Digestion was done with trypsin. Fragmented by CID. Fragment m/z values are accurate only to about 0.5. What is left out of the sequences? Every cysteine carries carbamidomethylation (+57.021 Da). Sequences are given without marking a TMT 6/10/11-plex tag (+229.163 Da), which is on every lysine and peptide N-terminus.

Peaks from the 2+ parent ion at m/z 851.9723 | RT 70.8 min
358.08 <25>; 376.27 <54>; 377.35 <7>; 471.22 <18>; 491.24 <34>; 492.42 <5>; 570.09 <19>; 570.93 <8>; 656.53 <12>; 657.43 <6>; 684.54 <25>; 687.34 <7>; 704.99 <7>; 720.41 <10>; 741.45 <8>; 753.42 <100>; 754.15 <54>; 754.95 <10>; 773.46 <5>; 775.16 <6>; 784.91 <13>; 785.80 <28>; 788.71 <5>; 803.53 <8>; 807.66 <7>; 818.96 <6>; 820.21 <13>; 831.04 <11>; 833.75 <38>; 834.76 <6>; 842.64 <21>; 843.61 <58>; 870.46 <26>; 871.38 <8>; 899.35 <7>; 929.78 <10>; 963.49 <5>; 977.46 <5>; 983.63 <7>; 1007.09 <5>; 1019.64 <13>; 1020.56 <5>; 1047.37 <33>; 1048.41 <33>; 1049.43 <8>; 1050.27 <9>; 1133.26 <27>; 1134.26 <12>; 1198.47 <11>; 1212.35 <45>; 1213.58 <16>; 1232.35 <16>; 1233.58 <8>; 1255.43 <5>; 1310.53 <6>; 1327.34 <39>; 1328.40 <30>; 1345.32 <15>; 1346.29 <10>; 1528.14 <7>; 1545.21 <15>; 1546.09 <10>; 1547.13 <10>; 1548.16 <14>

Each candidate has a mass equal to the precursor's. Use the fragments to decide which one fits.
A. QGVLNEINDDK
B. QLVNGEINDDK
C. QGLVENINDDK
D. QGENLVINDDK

Candidate B, QLVNGEINDDK. Matching b and y ions: 11 for A, 17 for B, 10 for C and 10 for D.

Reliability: near certain, 99%
Annotated peaks: y1 = 376.27; y2 = 491.24; y4 = 720.41; y7 = 1019.64; y8 = 1133.26; y9 = 1232.35; b1 = 358.08; b2 = 471.22; b3 = 570.09; b4 = 684.54; b5 = 741.45; b6 = 870.46; b7 = 983.63; b9 = 1212.35; b10 = 1327.34; b10-NH3 = 1310.53; y1 M+1 = 377.35; y2 M+1 = 492.42; b3 M+1 = 570.93; b6 M+1 = 871.38; y7 M+1 = 1020.56; y8 M+1 = 1134.26; b10 M+1 = 1328.40